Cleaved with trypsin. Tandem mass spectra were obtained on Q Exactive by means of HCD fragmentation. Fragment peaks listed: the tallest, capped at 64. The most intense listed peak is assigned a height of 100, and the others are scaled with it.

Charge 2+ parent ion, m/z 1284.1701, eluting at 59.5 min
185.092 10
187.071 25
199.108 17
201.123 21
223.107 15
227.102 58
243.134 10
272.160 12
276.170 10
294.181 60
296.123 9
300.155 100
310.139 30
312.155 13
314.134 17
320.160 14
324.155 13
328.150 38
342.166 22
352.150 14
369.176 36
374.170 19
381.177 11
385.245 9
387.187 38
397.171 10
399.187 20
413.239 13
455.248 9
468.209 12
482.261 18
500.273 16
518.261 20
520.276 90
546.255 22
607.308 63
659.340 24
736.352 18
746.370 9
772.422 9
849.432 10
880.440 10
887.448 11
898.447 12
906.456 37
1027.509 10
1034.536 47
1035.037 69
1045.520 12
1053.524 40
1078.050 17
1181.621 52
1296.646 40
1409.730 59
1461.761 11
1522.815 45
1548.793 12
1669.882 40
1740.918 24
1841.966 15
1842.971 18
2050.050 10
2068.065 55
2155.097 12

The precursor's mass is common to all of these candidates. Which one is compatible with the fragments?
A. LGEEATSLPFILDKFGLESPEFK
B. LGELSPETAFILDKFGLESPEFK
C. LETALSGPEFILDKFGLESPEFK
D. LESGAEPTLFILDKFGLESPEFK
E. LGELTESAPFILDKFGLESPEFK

It's B: LGELSPETAFILDKFGLESPEFK. For the b and y ions, the match counts are 17 for A, 23 for B, 15 for C, 16 for D and 19 for E.

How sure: 99%
Ion assignments:
185.092  internal SP
187.071  internal GE
199.108  internal PE-CO
201.123  internal LS
227.102  internal PE
243.134  internal EL
272.160  a3
276.170  y2-H2O
294.181  y2
296.123  internal SPE-H2O
300.155  b3
310.139  internal PET-H2O
314.134  internal SPE
320.160  internal TAF
328.150  internal PET
374.170  internal PEF
385.245  a4
387.187  internal GELS
399.187  internal PETA
413.239  b4
482.261  b5-H2O
500.273  b5
520.276  y4
546.255  internal PETAF
607.308  y5
659.340  internal PETAFI
736.352  y6
849.432  y7
880.440  b9-H2O
898.447  b9
906.456  y8
1027.509  b10-H2O
1034.536  y18 2+
1035.037  y18 2+ M+1
1045.520  b10
1053.524  y9
1078.050  y19 2+
1181.621  y10
1296.646  y11
1409.730  y12
1522.815  y13
1669.882  y14
1740.918  y15
1841.966  y16
1842.971  y16 M+1
2050.050  y18-H2O
2068.065  y18
2155.097  y19